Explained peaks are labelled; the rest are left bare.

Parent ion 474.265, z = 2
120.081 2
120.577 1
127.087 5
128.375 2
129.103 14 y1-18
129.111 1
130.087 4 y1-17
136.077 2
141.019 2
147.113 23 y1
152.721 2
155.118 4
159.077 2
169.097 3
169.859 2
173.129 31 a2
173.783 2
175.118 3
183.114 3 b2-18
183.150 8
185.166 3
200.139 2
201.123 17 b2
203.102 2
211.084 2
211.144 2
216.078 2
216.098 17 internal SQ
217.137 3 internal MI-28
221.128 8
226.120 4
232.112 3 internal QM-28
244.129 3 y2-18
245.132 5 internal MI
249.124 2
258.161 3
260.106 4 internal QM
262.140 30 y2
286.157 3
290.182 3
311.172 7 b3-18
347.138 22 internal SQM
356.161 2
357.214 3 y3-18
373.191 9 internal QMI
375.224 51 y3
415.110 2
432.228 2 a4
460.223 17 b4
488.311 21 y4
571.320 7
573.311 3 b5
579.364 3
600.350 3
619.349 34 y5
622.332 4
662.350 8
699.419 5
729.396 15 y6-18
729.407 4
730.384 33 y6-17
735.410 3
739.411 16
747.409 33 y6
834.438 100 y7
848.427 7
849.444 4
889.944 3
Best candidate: LSQMILDK
Chance of being right: 99%
Alternatives: none in contention
Modifications: none
Chemical formula: C41H74N10O13S
Calculated mass: 946.5158 Da
Cleavages seen: 7 of 7
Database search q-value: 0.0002
Measured neutral mass: 946.515 Da

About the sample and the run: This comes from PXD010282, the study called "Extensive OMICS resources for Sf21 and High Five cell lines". Species listed for the study: Spodoptera frugiperda and Trichoplusia ni. Conditions of this sample: strain: High Five; material: cells; extract: tryptic peptides, high pH reversed-phase prefractionated; method: MaxQuant Andromeda peak list, HCD FTMS. Enzyme used for proteolysis: trypsin. These are deconvoluted peaks, so an ion of higher charge, the precursor included, can appear at its 1+ m/z.